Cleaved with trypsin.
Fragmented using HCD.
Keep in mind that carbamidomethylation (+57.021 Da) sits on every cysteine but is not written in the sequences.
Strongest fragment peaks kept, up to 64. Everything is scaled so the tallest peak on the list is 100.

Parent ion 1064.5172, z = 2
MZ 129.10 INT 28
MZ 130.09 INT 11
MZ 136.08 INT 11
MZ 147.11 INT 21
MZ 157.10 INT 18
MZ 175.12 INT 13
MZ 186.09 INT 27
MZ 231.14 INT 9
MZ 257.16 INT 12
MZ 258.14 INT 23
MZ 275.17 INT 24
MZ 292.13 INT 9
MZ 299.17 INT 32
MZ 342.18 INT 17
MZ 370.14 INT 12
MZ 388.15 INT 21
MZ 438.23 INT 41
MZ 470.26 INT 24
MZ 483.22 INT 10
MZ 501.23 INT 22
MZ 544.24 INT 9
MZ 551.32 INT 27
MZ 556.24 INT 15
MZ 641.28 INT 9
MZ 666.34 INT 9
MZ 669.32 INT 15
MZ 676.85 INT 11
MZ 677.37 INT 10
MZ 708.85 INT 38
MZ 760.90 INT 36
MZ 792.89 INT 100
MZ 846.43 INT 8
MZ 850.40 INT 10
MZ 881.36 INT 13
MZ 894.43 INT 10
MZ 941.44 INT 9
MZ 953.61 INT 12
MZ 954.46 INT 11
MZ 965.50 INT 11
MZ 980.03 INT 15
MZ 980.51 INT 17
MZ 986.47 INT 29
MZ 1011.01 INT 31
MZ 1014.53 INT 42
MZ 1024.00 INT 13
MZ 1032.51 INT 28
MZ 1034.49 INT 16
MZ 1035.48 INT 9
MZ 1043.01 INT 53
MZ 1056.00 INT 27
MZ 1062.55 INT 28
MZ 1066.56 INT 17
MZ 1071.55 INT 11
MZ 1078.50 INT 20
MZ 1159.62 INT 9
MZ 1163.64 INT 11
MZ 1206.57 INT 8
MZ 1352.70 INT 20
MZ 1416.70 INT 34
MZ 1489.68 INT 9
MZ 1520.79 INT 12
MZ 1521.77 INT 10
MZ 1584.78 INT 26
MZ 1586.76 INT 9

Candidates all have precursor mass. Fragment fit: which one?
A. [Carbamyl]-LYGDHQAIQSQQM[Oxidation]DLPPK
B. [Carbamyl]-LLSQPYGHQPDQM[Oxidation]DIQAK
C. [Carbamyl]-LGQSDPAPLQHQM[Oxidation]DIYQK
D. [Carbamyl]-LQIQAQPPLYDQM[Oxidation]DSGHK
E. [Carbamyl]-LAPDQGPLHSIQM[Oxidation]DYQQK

Answer: C
Matched b and y fragment ions: 4 for A, 3 for B, 16 for C, 3 for D and 4 for E.

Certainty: high
Annotated peaks:
ion	m/z
y13++	792.89
y3	438.23
y11++	708.85
y13-CH4SO++	760.90
y11	1416.70
y17++	986.47
a1	129.10
b10-H2O	1032.51
int GQ	186.09
precursor-NH3++	1056.00
y4	551.32
y13	1584.78
y2	275.17
y2-NH3	258.14
y1	147.11
int GQSD	388.15
y11-CH4SO	1352.70
y8	1078.50
b1	157.10
b3	342.18
y2-H2O	257.16
y13-CH4SO	1520.79
imm Y	136.08
y1-NH3	130.09
y11-CH4SO++	676.85
y14++	850.40
y5	666.34
y7	941.44
int YQ	292.13
b5	544.24